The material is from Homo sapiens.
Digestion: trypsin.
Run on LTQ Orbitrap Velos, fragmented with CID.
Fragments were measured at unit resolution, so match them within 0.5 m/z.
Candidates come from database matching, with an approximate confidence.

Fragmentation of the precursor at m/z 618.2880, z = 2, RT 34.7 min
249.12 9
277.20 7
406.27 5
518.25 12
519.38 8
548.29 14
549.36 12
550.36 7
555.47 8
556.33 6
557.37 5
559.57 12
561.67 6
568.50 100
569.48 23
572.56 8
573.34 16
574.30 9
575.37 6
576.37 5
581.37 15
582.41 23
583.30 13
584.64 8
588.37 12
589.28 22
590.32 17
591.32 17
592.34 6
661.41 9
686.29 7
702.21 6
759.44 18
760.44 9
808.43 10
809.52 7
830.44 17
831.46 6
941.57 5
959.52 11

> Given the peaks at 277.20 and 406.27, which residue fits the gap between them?
The gap amounts to 129.07; the matching residue is glutamate (E) at residue mass 129.04.

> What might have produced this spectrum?
1. LYEAGLAY[Phospho]QK	confident, 99%

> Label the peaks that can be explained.
a2+: 249.12
b2+: 277.20
b3+: 406.27
y3+: 518.25
y4+: 589.28
y6+: 759.44
y6+ isotope: 760.44
y7+: 830.44
y7+ isotope: 831.46
y8-H2O+: 941.57
y8+: 959.52

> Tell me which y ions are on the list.
y3, y4, y6, y7 and y8.

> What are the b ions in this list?
b2 and b3.